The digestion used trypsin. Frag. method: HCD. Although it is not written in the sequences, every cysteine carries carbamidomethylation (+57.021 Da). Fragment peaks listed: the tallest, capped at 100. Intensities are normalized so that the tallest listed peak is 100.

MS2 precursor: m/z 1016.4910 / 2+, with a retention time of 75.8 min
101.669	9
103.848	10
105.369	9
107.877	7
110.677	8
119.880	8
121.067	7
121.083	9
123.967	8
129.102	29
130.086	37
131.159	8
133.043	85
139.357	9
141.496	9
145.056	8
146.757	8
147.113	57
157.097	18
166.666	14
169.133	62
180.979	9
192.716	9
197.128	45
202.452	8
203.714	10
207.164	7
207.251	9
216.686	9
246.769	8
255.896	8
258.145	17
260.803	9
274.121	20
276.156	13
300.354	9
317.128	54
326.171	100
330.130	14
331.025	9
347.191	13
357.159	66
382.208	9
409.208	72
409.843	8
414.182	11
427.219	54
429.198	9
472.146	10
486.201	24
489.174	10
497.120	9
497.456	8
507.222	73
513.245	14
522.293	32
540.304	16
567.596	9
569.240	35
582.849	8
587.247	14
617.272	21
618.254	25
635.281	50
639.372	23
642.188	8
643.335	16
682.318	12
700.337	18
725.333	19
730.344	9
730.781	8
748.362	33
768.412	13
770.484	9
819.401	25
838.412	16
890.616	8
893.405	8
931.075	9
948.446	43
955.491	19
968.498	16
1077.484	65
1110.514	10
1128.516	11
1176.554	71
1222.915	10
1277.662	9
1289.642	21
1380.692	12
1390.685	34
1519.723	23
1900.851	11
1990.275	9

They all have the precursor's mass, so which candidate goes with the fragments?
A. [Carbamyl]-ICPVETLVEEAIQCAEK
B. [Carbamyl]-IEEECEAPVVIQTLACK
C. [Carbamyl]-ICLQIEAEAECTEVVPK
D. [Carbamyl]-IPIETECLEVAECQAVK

Answer: A

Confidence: firm
Annotation: internal-PVE = 326.171, immonium C(cam) = 133.043, y4 = 507.222, y10 = 1176.554, internal-CPV = 357.159, y9 = 1077.484, internal-PV-CO = 169.133, y1 = 147.113, b2 = 317.128, internal-PVET = 427.219, y5 = 635.281, internal-PV = 197.128, y8 = 948.446, y1-NH3 = 130.086, y12 = 1390.685, y6 = 748.362, a1 = 129.102, y7 = 819.401, y5-NH3 = 618.254, internal-CPVE = 486.201, internal-PVETLV = 639.372, y13 = 1519.723, y5-H2O = 617.272, y11 = 1289.642, b6-H2O = 725.333, b8 = 955.491, b1 = 157.097, y2-H2O = 258.145, b7-H2O = 838.412, internal-PVETL = 540.304, internal-EEA = 330.130, b4 = 513.245, y3 = 347.191, y2 = 276.156, b3 = 414.182, internal-QCAE = 489.174, internal-VEEA = 429.198